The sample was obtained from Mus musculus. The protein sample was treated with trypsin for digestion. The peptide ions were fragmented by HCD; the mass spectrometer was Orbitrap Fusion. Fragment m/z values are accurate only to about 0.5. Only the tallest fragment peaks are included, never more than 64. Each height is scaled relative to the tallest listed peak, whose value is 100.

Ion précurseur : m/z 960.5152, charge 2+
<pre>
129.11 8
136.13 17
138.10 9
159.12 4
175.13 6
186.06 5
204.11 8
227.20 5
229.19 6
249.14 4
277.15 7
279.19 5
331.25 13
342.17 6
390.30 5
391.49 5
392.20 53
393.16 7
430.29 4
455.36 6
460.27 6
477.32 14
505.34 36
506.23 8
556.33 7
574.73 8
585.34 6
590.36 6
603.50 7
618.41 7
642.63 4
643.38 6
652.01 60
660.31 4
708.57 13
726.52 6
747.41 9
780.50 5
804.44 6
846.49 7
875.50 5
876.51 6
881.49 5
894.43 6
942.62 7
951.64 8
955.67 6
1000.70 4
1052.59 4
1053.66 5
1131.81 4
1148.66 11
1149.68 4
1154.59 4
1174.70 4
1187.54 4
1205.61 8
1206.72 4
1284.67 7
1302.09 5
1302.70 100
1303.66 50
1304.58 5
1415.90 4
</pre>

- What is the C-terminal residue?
  K = lysine.

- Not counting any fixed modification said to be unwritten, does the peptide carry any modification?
  Modifications to report: none.

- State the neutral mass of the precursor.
  Take the m/z, subtract 1.00728, multiply what remains by 2, and you get 1919.016 Da.

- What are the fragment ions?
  {"y3 +PSK": 331.25, "y5 +PQ": 556.33, "y6 +S": 643.38, "y7 +H": 780.50, "y8 +T": 881.49, "y11 +PGL": 1148.66, "y11^2+": 574.73, "y12 +G": 1205.61, "y12^2+": 603.50, "y13 +P": 1302.70, "y13^2+": 652.01, "y14 +L": 1415.90, "y14^2+": 708.57, "y16^2+ +YL": 846.49, "b2 +ID": 229.19, "b3 +Y": 392.20, "b4 +L": 505.34, "b5 +L": 618.41, "y1-18": 129.11, "y13-18": 1284.67, "a4": 477.32, "a5": 590.36, "precursor-18^2+": 951.64, "imm. Y": 136.13, "b3 13C": 393.16, "b4 13C": 506.23, "y11 13C": 1149.68, "y12 13C": 1206.72, "y13 13C": 1303.66}

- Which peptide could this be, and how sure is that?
  IDYLLPGPGLTHSPQPSK (99%)

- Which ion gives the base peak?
  The ion at m/z 1302.70 is y13, corresponding to the last 13 residues (PGPGLTHSPQPSK), charge 1+.